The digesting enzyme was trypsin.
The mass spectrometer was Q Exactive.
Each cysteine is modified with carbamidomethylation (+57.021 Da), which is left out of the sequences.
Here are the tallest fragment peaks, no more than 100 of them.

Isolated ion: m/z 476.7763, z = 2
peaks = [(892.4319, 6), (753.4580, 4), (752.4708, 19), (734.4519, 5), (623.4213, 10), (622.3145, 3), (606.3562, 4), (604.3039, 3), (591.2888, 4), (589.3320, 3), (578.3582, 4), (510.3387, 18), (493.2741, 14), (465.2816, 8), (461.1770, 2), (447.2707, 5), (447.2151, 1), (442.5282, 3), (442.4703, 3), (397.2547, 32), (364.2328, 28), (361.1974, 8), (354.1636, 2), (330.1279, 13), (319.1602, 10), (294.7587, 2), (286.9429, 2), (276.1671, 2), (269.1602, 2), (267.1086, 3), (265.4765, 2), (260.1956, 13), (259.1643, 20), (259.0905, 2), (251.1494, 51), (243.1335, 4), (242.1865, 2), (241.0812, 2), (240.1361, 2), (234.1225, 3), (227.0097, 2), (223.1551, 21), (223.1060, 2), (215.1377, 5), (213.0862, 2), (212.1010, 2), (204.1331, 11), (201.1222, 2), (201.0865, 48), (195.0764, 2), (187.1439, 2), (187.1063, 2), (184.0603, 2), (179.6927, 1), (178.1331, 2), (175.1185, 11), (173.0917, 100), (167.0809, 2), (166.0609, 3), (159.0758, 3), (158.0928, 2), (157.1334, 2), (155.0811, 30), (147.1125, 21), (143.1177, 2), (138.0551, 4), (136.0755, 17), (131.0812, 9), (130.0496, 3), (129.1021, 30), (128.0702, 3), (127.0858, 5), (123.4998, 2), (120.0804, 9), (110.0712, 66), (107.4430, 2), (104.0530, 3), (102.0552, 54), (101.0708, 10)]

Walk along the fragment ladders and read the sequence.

A precursor at m/z 476.7763 with charge 2+ means a neutral mass of 951.538 Da.

Series: y; read from: C-terminus; start: water plus a proton (19.018):
y1 147.1125: +128.0947 = K
y2 260.1956: +113.0831 = L/I
y3 397.2547: +137.0591 = H
y4 510.3387: +113.0840 = L/I
y5 623.4213: +113.0826 = L/I
y6 752.4708: +129.0495 = E
How far from the last y ion to MH+? 200.07 = perhaps A + E (order unknown)

Here is the b series, read from the N-terminus and starting from a proton (1.007):
b2 201.0865: +200.0792 = perhaps A + E (order unknown)
b3 330.1279: +129.0414 = E

The steps fix [gap 200.0792]ELLHLK, where a mass stands for residues that they leave open. Leu and Ile weigh the same, so both are written L.

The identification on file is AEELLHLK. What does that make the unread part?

The gap of 200.0792 is AE, calculated 200.080.
Its calculated mass is 951.539 Da, and the precursor gives 951.538.

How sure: 0.99
Peak annotations:
102.06,immonium E
110.07,immonium H
129.10,y(1)-H2O
147.11,y(1)
173.09,a(2)
201.09,b(2)
215.14,int EL-CO
223.16,int LH-CO
241.08,int EE-H2O
242.19,y(2)-H2O
243.13,int EL
251.15,int LH
259.09,int EE
260.20,y(2)
330.13,b(3)
364.23,int LLH
397.25,y(3)
493.27,int ELLH
510.34,y(4)
623.42,y(5)
734.45,y(6)-H2O
752.47,y(6)